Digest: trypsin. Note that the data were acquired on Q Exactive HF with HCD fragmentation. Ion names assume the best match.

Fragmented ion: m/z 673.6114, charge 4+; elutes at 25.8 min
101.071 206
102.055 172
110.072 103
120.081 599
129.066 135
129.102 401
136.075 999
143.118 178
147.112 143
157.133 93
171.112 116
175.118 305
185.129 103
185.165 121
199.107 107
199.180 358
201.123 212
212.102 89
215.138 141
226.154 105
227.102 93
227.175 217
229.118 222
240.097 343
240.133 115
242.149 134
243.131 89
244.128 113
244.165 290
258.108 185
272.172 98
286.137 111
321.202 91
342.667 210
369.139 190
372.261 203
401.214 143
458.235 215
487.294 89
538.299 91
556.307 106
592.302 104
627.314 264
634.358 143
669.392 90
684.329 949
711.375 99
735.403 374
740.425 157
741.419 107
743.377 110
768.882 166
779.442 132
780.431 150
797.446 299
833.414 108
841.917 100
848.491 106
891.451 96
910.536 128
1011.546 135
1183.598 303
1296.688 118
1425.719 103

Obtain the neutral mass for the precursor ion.
The expression (m/z − 1.00728) × 4 evaluates to 2690.416 Da.

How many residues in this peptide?
It has 24 residues.

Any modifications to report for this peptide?
No, there is none to report.

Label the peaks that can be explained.
* 147.112 = y1 +K
* 244.165 = y2 +P
* 372.261 = y3 +K
* 634.358 = y5 +FD
* 735.403 = y6 +T
* 848.491 = y7 +I
* 1011.546 = y8 +Y
* 1183.598 = y10 +GD
* 592.302 = y10²⁺
* 1296.688 = y11 +L
* 1425.719 = y12 +E
* 841.917 = y14²⁺ +EQ
* 891.451 = y15²⁺ +V
* 556.307 = b5
* 669.392 = b6 +L
* 740.425 = b7 +A
* 797.446 = b8 +G
* 910.536 = b9 +L
* 129.102 = y1-H2O
* 226.154 = y2-H2O
* 768.882 = y13-NH3²⁺
* 833.414 = y14-NH3²⁺
* 240.133 = b2-NH3
* 120.081 = b2-H2O²⁺
* 538.299 = b5-H2O
* 779.442 = b8-H2O
* 780.431 = b8-NH3
* 101.071 = a1
* 129.066 = internal-AG
* 143.118 = internal-GL-CO
* 157.133 = internal-LA-CO
* 171.112 = internal-GL
* 185.129 = internal-LA
* 199.180 = internal-IL-CO
* 201.123 = internal-VE-CO
* 215.138 = internal-IT
* 227.175 = internal-IL
* 229.118 = internal-VE
* 240.097 = internal-EQ-H2O
* 242.149 = internal-LAG
* 244.128 = internal-DK
* 258.108 = internal-EQ
* 286.137 = internal-LGD
* 102.055 = E immonium
* 136.075 = Y immonium

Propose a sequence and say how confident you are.
QKGEILAGLVEQELGDYITFDKPK - 99%

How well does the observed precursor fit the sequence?
Calculated m/z 673.6115 implies an error of -0.1 ppm.